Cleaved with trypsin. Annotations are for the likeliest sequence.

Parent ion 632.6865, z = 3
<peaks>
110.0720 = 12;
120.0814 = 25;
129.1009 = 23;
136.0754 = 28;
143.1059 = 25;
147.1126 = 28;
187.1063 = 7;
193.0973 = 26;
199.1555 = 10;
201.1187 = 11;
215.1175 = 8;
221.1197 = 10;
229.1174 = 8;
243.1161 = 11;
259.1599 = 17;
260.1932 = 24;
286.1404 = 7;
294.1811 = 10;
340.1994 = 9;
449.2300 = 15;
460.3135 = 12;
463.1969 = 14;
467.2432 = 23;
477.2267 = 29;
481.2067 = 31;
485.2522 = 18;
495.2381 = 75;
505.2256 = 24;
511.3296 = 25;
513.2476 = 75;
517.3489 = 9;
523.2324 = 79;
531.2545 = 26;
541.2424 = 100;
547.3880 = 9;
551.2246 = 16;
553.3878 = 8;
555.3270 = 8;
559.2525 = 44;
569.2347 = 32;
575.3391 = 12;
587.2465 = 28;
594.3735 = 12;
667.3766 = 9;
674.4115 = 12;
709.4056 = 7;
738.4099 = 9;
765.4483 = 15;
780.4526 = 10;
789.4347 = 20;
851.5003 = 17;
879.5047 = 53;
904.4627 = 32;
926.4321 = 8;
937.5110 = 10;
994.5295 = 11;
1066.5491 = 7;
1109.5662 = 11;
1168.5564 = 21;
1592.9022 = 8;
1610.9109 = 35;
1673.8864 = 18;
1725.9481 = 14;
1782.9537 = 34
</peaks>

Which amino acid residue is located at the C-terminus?
Lysine [K].

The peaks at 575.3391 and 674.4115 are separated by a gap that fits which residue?
The two peaks differ by 99.0724; this matches valine (V), residue mass 99.0684.

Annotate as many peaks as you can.
* 147.1126 = y1 +K
* 260.1932 = y2 +I
* 460.3135 = y4 +SI
* 575.3391 = y5 +D
* 674.4115 = y6 +V
* 789.4347 = y7 +D
* 904.4627 = y8 +D
* 1610.9109 = y14
* 1725.9481 = y15 +D
* 1782.9537 = y16 +G
* 286.1404 = b3 +LGD
* 555.3270 = b5 +IR
* 879.5047 = b8 +PLN
* 129.1009 = y1-H2O
* 1592.9022 = y14-H2O

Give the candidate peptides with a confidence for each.
LGDIRPLNIDDVDSIIK
Assignment confidence: 99%
Runners-up: -

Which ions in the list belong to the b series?
b3, b5 and b8.

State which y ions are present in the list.
y1, y2, y4, y5, y6, y7, y8, y14, y15 and y16.

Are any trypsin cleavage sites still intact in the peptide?
It has none.